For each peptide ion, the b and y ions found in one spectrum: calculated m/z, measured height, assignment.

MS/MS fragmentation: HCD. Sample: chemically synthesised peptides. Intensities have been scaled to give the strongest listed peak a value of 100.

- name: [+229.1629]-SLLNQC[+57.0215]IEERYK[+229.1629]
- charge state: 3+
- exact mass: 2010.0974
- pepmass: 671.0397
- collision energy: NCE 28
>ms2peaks
317.202 | 22 b1
348.224 | 46 y3 2+
376.276 | 26 y1
412.745 | 100 y4 2+
430.286 | 16 b2
539.339 | 34 y2
543.370 | 22 b3
734.874 | 24 y9 2+
736.890 | 21 b10 2+
785.472 | 20 b5
791.416 | 25 y10 2+
818.422 | 11 b11 2+
847.958 | 21 y11 2+
945.503 | 13 b6
1058.587 | 7 b7
1187.629 | 21 b8
1316.672 | 8 b9

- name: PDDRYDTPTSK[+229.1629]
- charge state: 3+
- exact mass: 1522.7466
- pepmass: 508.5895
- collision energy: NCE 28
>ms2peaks
213.087 | 4 b2
232.158 | 6 y2 2+
328.114 | 3 b3
331.208 | 100 y4 2+
376.276 | 28 y1
381.656 | 32 b6 2+
381.732 | 8 y5 2+
432.180 | 31 b7 2+
463.308 | 93 y2
480.707 | 24 b8 2+
531.230 | 17 b9 2+
564.355 | 62 y3
574.746 | 3 b10 2+
598.827 | 4 y8 2+
656.341 | 10 y9 2+
661.408 | 33 y4
713.854 | 26 y10 2+
762.305 | 21 b6
762.456 | 6 y5
863.353 | 51 b7

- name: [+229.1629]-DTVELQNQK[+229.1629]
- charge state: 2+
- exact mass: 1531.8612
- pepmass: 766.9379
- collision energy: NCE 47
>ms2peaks
345.197 | 100 b1
376.276 | 39 y1
446.245 | 88 b2
504.334 | 15 y2
545.313 | 51 b3
618.377 | 19 y3
674.356 | 98 b4
746.436 | 10 y4
787.440 | 19 b5
859.520 | 6 y5
915.498 | 9 b6
988.562 | 2 y6
1029.541 | 3 b7
1087.631 | 1 y7

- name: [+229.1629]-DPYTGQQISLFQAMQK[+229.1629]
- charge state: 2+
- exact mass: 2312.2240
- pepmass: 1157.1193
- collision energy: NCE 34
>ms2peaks
345.197 | 100 b1
376.276 | 43 y1
442.250 | 7 b2
504.334 | 23 y2
605.313 | 20 b3
635.375 | 26 y3
706.412 | 26 y4
763.382 | 8 b5
834.471 | 19 y5
891.441 | 17 b6
981.539 | 24 y6
985.024 | 4 y15 2+
1019.500 | 28 b7
1094.623 | 8 y7
1132.584 | 14 b8
1181.655 | 31 y8
1219.616 | 10 b9
1294.739 | 11 y9
1332.700 | 8 b10
1422.798 | 6 y10
1479.768 | 5 b11
1550.856 | 3 y11
1607.878 | 6 y12
1678.864 | 3 b13
1969.042 | 3 y15

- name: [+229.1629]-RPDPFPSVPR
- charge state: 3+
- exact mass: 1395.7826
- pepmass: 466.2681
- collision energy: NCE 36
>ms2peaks
175.119 | 2 y1
193.639 | 2 b1 2+
242.166 | 1 b2 2+
272.172 | 4 y2
278.166 | 2 y5 2+
299.679 | 100 b3 2+
348.206 | 2 b4 2+
421.740 | 2 b5 2+
458.272 | 3 y4
513.782 | 3 b7 2+
555.325 | 12 y5
598.351 | 2 b3
799.446 | 29 y7

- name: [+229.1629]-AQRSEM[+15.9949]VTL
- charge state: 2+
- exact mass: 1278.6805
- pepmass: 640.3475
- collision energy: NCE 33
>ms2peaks
132.102 | 10 y1
233.150 | 86 y2
301.207 | 18 b1
332.218 | 5 y3
336.703 | 10 b4 2+
401.224 | 70 b5 2+
429.266 | 10 b2
474.742 | 45 b6 2+
524.276 | 53 b7 2+
574.800 | 100 b8 2+
585.367 | 8 b3
801.442 | 7 b5
948.477 | 5 b6
979.488 | 4 y8
1047.545 | 4 b7

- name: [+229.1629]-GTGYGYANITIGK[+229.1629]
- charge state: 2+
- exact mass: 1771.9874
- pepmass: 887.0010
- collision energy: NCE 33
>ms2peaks
287.192 | 18 b1
376.276 | 30 y1
388.239 | 22 b2
433.297 | 100 y2
445.261 | 21 b3
546.381 | 37 y3
608.324 | 27 b4
647.429 | 53 y4
665.346 | 22 b5
760.513 | 15 y5
828.409 | 27 b6
874.556 | 19 y6
899.446 | 21 b7
945.593 | 18 y7
1013.489 | 29 b8
1108.656 | 5 y8
1126.573 | 16 b9
1165.678 | 11 y9
1227.621 | 13 b10
1328.741 | 2 y10
1340.705 | 7 b11
1385.763 | 3 y11
1397.726 | 3 b12